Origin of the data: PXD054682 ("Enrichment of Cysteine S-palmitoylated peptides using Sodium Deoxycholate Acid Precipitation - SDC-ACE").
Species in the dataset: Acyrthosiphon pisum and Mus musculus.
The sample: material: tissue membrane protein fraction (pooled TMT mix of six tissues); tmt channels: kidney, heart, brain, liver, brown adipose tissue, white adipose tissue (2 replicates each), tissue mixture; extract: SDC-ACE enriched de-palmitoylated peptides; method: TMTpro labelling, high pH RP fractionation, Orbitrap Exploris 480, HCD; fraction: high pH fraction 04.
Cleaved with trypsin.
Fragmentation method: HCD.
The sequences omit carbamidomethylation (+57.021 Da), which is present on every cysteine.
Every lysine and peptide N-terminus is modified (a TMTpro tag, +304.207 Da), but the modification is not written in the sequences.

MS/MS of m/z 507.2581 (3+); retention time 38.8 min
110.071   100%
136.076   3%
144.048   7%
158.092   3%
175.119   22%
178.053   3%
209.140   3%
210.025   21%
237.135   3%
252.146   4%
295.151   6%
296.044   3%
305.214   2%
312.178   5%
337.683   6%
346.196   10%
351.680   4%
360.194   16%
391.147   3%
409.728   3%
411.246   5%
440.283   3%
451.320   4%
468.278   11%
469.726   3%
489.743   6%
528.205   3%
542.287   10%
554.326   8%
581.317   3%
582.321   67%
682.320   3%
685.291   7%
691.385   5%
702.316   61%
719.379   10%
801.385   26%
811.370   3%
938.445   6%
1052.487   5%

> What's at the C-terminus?
Arginine, symbol R.

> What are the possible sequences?
YNHVCMVHR
Confidence in the match: 0.99
Alternative assignments: -

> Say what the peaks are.
175.119 y1, 312.178 y2, 411.246 y3, 542.287 y4, 702.316 y5, 801.385 y6, 938.445 y7, 469.726 y7++, 1052.487 y8, 468.278 b1, 582.321 b2, 719.379 b3, 360.194 b3++, 409.728 b4++, 489.743 b5++, 158.092 y1-NH3, 295.151 y2-NH3, 685.291 y5-NH3, 351.680 b3-NH3++, 440.283 a1, 554.326 a2, 691.385 a3, 209.140 internal-HV-CO, 237.135 internal-HV, 391.147 internal-VCM, 528.205 internal-HVCM, 110.071 immonium H, 136.076 immonium Y, 305.214 tag ion

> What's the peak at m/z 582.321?
What appears at m/z 582.321 is b2, namely the first 2 residues (YN), charge 1+.

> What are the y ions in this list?
y1, y2, y3, y4, y5, y6, y7 and y8.

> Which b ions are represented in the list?
b1, b2, b3, b4 and b5.